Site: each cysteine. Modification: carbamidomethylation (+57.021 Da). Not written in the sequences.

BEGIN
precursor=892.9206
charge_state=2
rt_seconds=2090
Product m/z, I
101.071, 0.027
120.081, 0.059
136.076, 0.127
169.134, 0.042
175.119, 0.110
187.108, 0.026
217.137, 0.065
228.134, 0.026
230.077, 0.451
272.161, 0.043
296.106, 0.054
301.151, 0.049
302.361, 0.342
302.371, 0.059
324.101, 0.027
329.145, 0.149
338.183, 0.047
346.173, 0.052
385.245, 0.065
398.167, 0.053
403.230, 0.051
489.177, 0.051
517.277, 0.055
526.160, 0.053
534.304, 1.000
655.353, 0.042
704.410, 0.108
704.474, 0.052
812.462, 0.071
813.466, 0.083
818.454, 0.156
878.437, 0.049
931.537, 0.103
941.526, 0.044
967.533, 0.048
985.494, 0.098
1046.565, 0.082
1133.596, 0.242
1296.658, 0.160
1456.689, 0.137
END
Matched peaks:
ion	m/z
y1	175.119
y2	338.183
y4	534.304
y6	704.410
y7	818.454
y8	931.537
y9	1046.565
y10	1133.596
y11	1296.658
y12	1456.689
b2	230.077
b3	329.145
b4	489.177
y4-NH3	517.277
a3	301.151
LN internal	228.134
CY-CO internal	296.106
CY internal	324.101
CYSD internal	526.160
imm(Y)	136.076
Candidate: DNVCYSDLNGIPVYR
Certainty: 0.99
PTMs: only the fixed ones | Molecular formula: C77H117N21O26S | Monoisotopic mass: 1783.8199 Da | Precursor mass error: +3.8 ppm | Matched intensity: 70% | Bonds covered: 11 of 14 | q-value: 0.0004 | Neutral mass: 1783.827 Da | Residues whose order the peaks leave open: D1-N2, G10-I11, P12-V13

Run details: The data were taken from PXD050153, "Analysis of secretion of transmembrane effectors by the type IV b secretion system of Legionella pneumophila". Biological source: Legionella pneumophila. Proteins were cut into peptides with trypsin. MS2 spectra: HCD, acquired on Q Exactive.